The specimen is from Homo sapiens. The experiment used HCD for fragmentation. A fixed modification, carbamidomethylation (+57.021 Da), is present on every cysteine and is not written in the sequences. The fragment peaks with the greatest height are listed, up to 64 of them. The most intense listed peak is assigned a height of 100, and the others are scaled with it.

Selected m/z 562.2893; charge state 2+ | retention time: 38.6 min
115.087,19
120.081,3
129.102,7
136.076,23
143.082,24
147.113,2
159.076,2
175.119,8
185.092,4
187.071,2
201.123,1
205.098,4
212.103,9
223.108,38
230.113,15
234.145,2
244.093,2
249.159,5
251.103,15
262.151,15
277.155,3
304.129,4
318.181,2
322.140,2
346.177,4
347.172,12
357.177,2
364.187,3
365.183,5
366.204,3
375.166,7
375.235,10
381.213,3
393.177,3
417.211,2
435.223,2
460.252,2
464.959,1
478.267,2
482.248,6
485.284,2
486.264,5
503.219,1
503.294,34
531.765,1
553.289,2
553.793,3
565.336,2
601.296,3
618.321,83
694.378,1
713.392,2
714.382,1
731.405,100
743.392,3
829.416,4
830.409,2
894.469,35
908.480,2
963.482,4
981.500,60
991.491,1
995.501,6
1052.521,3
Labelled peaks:
ion	m/z
a2	115.087
immonium Y	136.076
b2	143.082
int. AS	159.076
y1	175.119
int. IS	201.123
b3-H2O	212.103
int. SY-CO	223.108
b3	230.113
int. DQ	244.093
int. YL-CO	249.159
int. SY	251.103
y2	262.151
int. YL	277.155
int. ASY-H2O	304.129
int. ASY	322.140
int. SYL-H2O	346.177
int. LDQ	357.177
int. SYL	364.187
a4	365.183
y6²⁺	366.204
b4-H2O	375.166
y3	375.235
b4	393.177
int. ASYL	435.223
y8-H2O²⁺	482.248
y4-H2O	485.284
y4-NH3	486.264
y4	503.294
p-H2O²⁺	553.289
p-H2O²⁺ 13C	553.793
y5-NH3	601.296
y5	618.321
y6-H2O	713.392
y6-NH3	714.382
y6	731.405
y7	894.469
y8-H2O	963.482
y8	981.500
Top hit: AASYLDQISR
Posterior probability: 99%
Modifications: none
Formula: C48H78N14O17
Calculated monoisotopic mass: 1122.5669 Da
Share of listed intensity explained: 88%
Protein: Proteasome activator complex subunit 3 (PSME3, P61289)
Protein's organism: Homo sapiens
Precursor neutral mass: 1122.564 Da
Residues the ladder does not order: none